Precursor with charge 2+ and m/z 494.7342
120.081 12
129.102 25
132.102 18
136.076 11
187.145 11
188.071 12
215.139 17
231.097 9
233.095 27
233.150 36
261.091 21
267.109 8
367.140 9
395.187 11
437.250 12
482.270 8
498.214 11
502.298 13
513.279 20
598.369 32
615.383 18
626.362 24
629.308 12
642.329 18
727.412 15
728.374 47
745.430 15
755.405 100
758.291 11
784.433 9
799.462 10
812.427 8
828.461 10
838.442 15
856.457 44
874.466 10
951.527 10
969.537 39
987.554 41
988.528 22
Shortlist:
1) MEVM(ox)NHVL 99%
Modified residues: oxidation on M4; Monoisotopic mass: 987.4518 Da; Share of listed intensity explained: 18%; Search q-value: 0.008; Protein's organism: Homo sapiens; Measured neutral mass: 987.454 Da
Ions assigned:
728.37 y6
233.10 a2
261.09 b2
132.10 y1
629.31 y5
758.29 b6
482.27 y4

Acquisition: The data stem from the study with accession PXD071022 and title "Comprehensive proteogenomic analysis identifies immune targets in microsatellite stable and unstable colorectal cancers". The sample analysed here came from Homo sapiens. Conditions of this sample: material: primary tumor tissue (large intestine); clinical group: colorectal adenocarcinoma; extract: HLA class I peptides (W6/32 immunoprecipitation). Proteolytic digestion was not part of the sample preparation. Recorded on Orbitrap Ascend.